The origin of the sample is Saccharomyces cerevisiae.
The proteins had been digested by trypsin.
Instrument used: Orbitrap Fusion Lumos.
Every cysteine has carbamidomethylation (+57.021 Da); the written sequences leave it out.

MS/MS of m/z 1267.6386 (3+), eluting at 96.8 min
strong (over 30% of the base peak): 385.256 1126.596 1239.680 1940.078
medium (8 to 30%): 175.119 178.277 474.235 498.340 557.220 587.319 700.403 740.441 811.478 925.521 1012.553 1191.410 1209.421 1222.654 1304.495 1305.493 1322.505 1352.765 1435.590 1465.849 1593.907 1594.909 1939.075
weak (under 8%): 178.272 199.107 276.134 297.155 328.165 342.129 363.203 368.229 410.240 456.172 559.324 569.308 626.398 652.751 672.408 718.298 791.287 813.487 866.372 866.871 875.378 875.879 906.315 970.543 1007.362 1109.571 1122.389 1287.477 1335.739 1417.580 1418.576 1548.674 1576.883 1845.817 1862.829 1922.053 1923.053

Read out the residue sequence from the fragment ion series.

Precursor m/z 1267.6386 at 3+ works out to 3799.894 Da neutral mass.

From the C-terminus, the y series, with water plus one proton (19.018) as its origin:
y1 175.119: +156.101 = R
y3 385.256: +210.137 = possibly L/I + P
y4 498.340: +113.084 = L/I
y5 626.398: +128.058 = Q
y6 740.441: +114.043 = N
y7 811.478: +71.037 = A
y8 925.521: +114.043 = N
y9 1012.553: +87.032 = S
y10 1126.596: +114.043 = N
y11 1239.680: +113.084 = L/I
y12 1352.765: +113.085 = L/I
y13 1465.849: +113.084 = L/I
y14 1593.907: +128.058 = Q
y? 1939.075: +345.168 = a gap (residues unknown)
Delta (MH+ - last y): 1861.83 = a gap (residues unknown)

We read the b series from the N-terminus, starting from a proton (1.007):
b? 342.129: +341.122 = a gap (residues unknown)
b? 456.172: +114.043 = N
b? 557.220: +101.048 = T
b? 791.287: +234.067 = possibly M(+15.99) + S
b? 906.315: +115.028 = D
b? 1007.362: +101.047 = T
b? 1122.389: +115.027 = D
b? 1209.421: +87.032 = S
b? 1322.505: +113.084 = L/I
b? 1435.590: +113.085 = L/I
b? 1548.674: +113.084 = L/I
b? 1862.829: +314.155 = possibly K + W, or Q + W

Sequence with mass gaps: {341.122}NT{234.067}DTDSLLL{314.155}{345.168}QLLLNSNANQL{210.137}R. I and L are not distinguished.

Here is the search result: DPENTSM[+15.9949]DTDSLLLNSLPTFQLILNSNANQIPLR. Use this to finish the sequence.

DPE weighs 341.122, for the gap of 341.122.
SM[+15.9949] weighs 234.067, for the gap of 234.067.
NSL weighs 314.159, for the gap of 314.155.
PTF weighs 345.169, for the gap of 345.168.
PL weighs 210.137, for the gap of 210.137.
Its calculated mass is 3799.894 Da, and the precursor gives 3799.894.

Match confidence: near certain, 99%
Peak labels: [(175.12, "y(1)"), (199.11, "int(PT)"), (276.13, "int(FQ)"), (342.13, "b(3)"), (368.23, "y(3)-NH3"), (385.26, "y(3)"), (456.17, "b(4)"), (474.24, "int(PTFQ)"), (498.34, "y(4)"), (557.22, "b(5)"), (587.32, "int(PTFQL)"), (626.40, "y(5)"), (700.40, "int(PTFQLI)"), (740.44, "y(6)"), (791.29, "b(7)"), (811.48, "y(7)"), (906.32, "b(8)"), (925.52, "y(8)"), (1007.36, "b(9)"), (1012.55, "y(9)"), (1109.57, "y(10)-NH3"), (1122.39, "b(10)"), (1126.60, "y(10)"), (1191.41, "b(11)-H2O"), (1209.42, "b(11)"), (1222.65, "y(11)-NH3"), (1239.68, "y(11)"), (1304.50, "b(12)-H2O"), (1305.49, "b(12)-H2O isotope"), (1322.51, "b(12)"), (1335.74, "y(12)-NH3"), (1352.77, "y(12)"), (1417.58, "b(13)-H2O"), (1418.58, "b(13)-H2O isotope"), (1435.59, "b(13)"), (1465.85, "y(13)"), (1548.67, "b(14)"), (1576.88, "y(14)-NH3"), (1593.91, "y(14)"), (1594.91, "y(14) isotope"), (1845.82, "b(17)-NH3"), (1862.83, "b(17)"), (1922.05, "y(17)-NH3"), (1923.05, "y(17)-NH3 isotope"), (1939.08, "y(17)"), (1940.08, "y(17) isotope")]